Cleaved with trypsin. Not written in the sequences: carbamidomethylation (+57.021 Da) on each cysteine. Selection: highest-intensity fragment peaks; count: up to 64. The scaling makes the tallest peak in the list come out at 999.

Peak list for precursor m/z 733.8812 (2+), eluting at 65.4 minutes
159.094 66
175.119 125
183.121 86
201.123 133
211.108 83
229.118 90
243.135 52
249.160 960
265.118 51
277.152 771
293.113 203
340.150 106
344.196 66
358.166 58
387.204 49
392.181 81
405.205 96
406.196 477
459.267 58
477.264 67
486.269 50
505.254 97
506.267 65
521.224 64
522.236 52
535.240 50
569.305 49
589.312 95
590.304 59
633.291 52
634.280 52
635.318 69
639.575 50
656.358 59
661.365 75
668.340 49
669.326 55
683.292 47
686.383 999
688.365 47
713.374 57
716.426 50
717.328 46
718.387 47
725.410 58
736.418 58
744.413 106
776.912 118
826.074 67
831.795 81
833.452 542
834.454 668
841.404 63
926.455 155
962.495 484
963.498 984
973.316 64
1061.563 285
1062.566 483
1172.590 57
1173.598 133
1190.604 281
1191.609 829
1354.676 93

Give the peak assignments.
y1: 175.119
y3: 405.205
y6: 686.383
y7: 833.452
y8: 962.495
y9: 1061.563
y10: 1190.604
b2: 277.152
b3: 406.196
y10-H2O: 1172.590
y11-H2O^2+: 668.340
a2: 249.160
int(EV-CO): 201.123
int(EV-H2O): 211.108
int(EV): 229.118
int(YE-CO): 265.118
int(YE): 293.113
int(YEV): 392.181
int(YEVE): 521.224

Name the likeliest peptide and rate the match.
LYEVEFPALTER [confident, 99%]

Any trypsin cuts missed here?
No missed sites.

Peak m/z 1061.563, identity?
Peak m/z 1061.563 -> y9: the last 9 residues (VEFPALTER), charge 1+.